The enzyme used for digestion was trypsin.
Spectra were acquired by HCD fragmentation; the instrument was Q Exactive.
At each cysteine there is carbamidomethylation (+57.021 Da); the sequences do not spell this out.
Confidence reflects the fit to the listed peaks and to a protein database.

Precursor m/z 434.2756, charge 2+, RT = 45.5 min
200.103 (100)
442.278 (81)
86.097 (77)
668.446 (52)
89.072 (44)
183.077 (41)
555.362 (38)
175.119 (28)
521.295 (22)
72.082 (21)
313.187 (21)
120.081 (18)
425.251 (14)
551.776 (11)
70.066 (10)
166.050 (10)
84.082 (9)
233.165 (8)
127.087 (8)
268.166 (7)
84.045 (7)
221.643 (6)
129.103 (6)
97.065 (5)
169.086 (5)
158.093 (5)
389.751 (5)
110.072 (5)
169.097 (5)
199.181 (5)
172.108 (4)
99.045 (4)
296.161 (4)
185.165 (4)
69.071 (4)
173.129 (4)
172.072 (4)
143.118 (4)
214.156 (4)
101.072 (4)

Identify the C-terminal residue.
R = arginine.

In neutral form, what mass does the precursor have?
The calculation (m/z − 1.00728) × 2 returns 866.537 Da.

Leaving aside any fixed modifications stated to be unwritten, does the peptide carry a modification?
No, nothing to report.

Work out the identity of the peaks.
| m/z | ion |
|---|---|
| 175.119 | y_1 |
| 442.278 | y_4 |
| 221.643 | y_4 2+ |
| 555.362 | y_5 |
| 668.446 | y_6 |
| 200.103 | b_2 |
| 313.187 | b_3 |
| 158.093 | y_1-NH3 |
| 425.251 | y_4-NH3 |
| 183.077 | b_2-NH3 |
| 296.161 | b_3-NH3 |
| 172.108 | a_2 |
| 169.097 | internal PA |
| 268.166 | internal PAV |
| 70.066 | imm P |
| 72.082 | imm V |
| 84.045 | imm Q-NH3 |
| 86.097 | imm L/I |
| 101.072 | imm Q |

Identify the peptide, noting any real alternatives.
AQIIPAVR
Conf.: fairly high

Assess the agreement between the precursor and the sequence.
Referenced to the computed m/z of 434.2742, the error is +3.3 ppm.

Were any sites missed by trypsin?
No.

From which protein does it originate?
Elongation factor 2 (fusA, Q6LXI2), residues 607 to 614.

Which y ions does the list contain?
y1, y4, y5 and y6.